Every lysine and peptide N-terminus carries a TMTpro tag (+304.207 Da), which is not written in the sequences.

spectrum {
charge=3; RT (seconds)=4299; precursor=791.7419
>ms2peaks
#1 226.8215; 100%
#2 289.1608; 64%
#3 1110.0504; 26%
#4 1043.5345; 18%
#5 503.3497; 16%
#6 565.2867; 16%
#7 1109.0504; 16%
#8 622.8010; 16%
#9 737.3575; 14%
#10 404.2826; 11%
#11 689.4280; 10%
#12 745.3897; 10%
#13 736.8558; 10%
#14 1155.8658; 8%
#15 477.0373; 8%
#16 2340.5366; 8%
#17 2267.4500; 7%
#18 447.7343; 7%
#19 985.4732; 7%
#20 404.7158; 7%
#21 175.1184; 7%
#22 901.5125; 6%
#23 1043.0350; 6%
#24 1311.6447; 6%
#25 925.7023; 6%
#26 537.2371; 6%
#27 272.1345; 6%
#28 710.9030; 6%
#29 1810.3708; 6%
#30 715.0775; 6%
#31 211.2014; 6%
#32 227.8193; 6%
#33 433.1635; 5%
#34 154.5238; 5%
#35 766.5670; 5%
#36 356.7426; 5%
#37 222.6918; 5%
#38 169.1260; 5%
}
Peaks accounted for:
mz,ion
175.1184,y1 +R
289.1608,y2 +N
565.2867,y9++
622.8010,y10++ +D
736.8558,y12++ +LD
985.4732,y16++
404.2826,b1 +V
503.3497,b2 +V
689.4280,b3 +W
901.5125,b5 +PD
1043.0350,b15++
272.1345,y2-NH3
737.3575,y12++ iso1
Match: VVWPDLDDAQRQELDNR (99%)
Formula: C96[13C]7H162N28[15N]2O34 | Theoretical neutral mass: 2372.2045 Da | Matched intensity: 39% | Cleavages seen: 8 of 16 | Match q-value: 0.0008 | Residues the ladder does not order: P4-D5, L6-D7, A9-D15

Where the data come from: Enzyme used for proteolysis: trypsin. Spectra from Orbitrap Fusion Lumos.